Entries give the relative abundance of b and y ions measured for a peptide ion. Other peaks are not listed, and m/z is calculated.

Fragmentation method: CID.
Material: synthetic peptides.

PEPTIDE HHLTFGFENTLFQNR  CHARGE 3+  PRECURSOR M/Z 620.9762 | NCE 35
564.289|1.000 [y4]
592.778|0.729 [b10++]
649.320|0.661 [b11++]
722.854|0.430 [b12++]
677.373|0.275 [y5]
417.220|0.270 [y3]
485.233|0.223 [b8++]
542.254|0.165 [b9++]
786.883|0.117 [b13++]
843.905|0.110 [b14++]
969.458|0.101 [b8]
778.421|0.083 [y6]
289.162|0.073 [y2]
892.464|0.069 [y7]
1083.501|0.069 [b9]
636.325|0.052 [b5]
840.415|0.050 [b7]
420.711|0.044 [b7++]
446.735|0.044 [y7++]
511.257|0.038 [y8++]
693.347|0.037 [b6]
489.257|0.037 [b4]
275.125|0.032 [b2]
613.302|0.030 [y10++]
793.902|0.027 [y13++]
339.190|0.026 [y5++]
388.209|0.025 [b3]
282.648|0.018 [y4++]
737.360|0.016 [y12++]
1021.506|0.011 [y8]
1184.548|0.010 [b10]
347.177|0.010 [b6++]
175.119|0.009 [y1]
1297.632|0.009 [b11]
862.431|0.008 [y14++]
318.666|0.005 [b5++]
245.132|0.005 [b4++]
209.114|0.002 [y3++]

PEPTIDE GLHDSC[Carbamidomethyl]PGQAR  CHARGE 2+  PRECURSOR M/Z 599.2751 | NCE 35
514.222|1.000 [y9++]
528.289|0.570 [y5]
890.378|0.380 [y8]
775.352|0.331 [y7]
670.261|0.299 [b6]
423.199|0.118 [b4]
952.394|0.104 [b9]
688.320|0.104 [y6]
308.172|0.085 [b3]
510.231|0.066 [b5]
246.156|0.058 [y2]
824.336|0.048 [b8]
570.764|0.047 [y10++]
374.215|0.040 [y3]
1023.431|0.027 [b10]
512.219|0.022 [b10++]
1027.437|0.021 [y9]
767.314|0.020 [b7]
175.119|0.012 [y1]
431.236|0.011 [y4]
445.693|0.007 [y8++]
388.179|0.004 [y7++]

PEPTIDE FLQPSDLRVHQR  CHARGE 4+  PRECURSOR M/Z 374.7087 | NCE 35
270.156|1.000 [y4++]
270.168|1.000 [y6+++]
404.749|0.373 [y6++]
261.160|0.317 [b2]
462.262|0.308 [y7++]
554.305|0.282 [y9++]
412.558|0.196 [y10+++]
505.778|0.161 [y8++]
618.334|0.105 [y10++]
389.218|0.100 [b3]
450.253|0.095 [y11+++]
688.330|0.087 [b6]
175.119|0.063 [y1]
369.872|0.048 [y9+++]
303.178|0.034 [y2]
348.207|0.026 [y5++]
147.417|0.025 [y3+++]
308.510|0.020 [y7+++]
486.271|0.016 [b4]
440.236|0.014 [y3]
441.239|0.010 [b11+++]
479.261|0.010 [b8++]
398.552|0.010 [b10+++]
539.305|0.008 [y4]
220.622|0.006 [y3++]
573.303|0.004 [b5]
152.092|0.002 [y2++]
180.440|0.001 [y4+++]
661.354|0.001 [b11++]

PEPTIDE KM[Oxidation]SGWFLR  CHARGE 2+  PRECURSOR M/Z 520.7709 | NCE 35
912.440|1.000 [y7]
765.404|0.675 [y6]
435.271|0.198 [y3]
678.372|0.146 [y5]
456.723|0.107 [y7++]
866.423|0.102 [b7]
276.138|0.082 [b2]
175.119|0.076 [y1]
753.339|0.060 [b6]
288.203|0.057 [y2]
621.351|0.050 [y4]
420.191|0.036 [b4]
363.170|0.033 [b3]
606.270|0.030 [b5]
433.715|0.012 [b7++]
377.173|0.009 [b6++]
311.179|0.009 [y4++]
210.599|0.005 [b4++]

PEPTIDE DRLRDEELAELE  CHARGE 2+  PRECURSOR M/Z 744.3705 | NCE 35
686.857|1.000 [y11++]
614.302|0.534 [b10++]
656.347|0.253 [b5]
670.844|0.242 [b11++]
549.781|0.152 [b9++]
541.320|0.131 [b4]
457.720|0.119 [b7++]
514.262|0.079 [b8++]
832.393|0.067 [y7]
1216.606|0.038 [y10]
261.145|0.034 [y2]
703.351|0.025 [y6]
914.433|0.025 [b7]
385.219|0.023 [b3]
393.199|0.022 [b6++]
785.390|0.019 [b6]
272.135|0.018 [b2]
574.308|0.017 [y5]
1098.554|0.016 [b9]
1227.596|0.014 [b10]
461.224|0.011 [y4]
390.187|0.010 [y3]
1103.521|0.009 [y9]
552.264|0.007 [y9++]
1027.517|0.007 [b8]
947.420|0.003 [y8]
1340.680|0.002 [b11]